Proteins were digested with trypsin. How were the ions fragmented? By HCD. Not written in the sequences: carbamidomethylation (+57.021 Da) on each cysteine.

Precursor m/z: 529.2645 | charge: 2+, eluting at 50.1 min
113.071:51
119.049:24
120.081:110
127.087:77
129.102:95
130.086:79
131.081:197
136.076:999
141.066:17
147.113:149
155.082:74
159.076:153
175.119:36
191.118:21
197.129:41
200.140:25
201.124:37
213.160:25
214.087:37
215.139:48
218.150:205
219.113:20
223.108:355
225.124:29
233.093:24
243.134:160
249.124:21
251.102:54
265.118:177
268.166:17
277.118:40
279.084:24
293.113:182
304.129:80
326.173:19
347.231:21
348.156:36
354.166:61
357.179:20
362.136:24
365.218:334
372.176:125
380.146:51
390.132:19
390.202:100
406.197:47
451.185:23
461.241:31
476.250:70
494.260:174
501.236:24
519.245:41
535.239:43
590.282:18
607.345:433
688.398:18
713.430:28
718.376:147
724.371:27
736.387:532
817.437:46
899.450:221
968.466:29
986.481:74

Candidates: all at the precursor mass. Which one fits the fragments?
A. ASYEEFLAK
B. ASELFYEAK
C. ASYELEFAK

Choose C, ASYELEFAK.

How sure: secure
Interpreted peaks:
136.076 Y immonium
736.387 y(6)
607.345 y(5)
223.108 int SY-CO
365.218 y(3)
899.450 y(7)
218.150 y(2)
131.081 a(2)
293.113 int YE
265.118 int YE-CO
494.260 y(4)
243.134 int EL
159.076 b(2)
147.113 y(1)
718.376 y(6)-H2O
372.176 int ELE
120.081 F immonium
390.202 int LEF
129.102 y(1)-H2O
304.129 b(3)-H2O
130.086 y(1)-NH3
986.481 y(8)
476.250 y(4)-H2O
354.166 int ELE-H2O
251.102 int SY
380.146 int SYE
215.139 int EL-CO
406.197 int YEL
535.239 int YELE
519.245 int ELEF
277.118 int EF
201.124 y(2)-NH3
348.156 int EFA
461.241 int LEFA
968.466 y(8)-H2O
225.124 int EL-H2O
200.140 y(2)-H2O
362.136 int SYE-H2O
233.093 int SY-H2O
451.185 b(4)
249.124 int EF-CO
191.118 int FA-CO
219.113 int FA
141.066 b(2)-H2O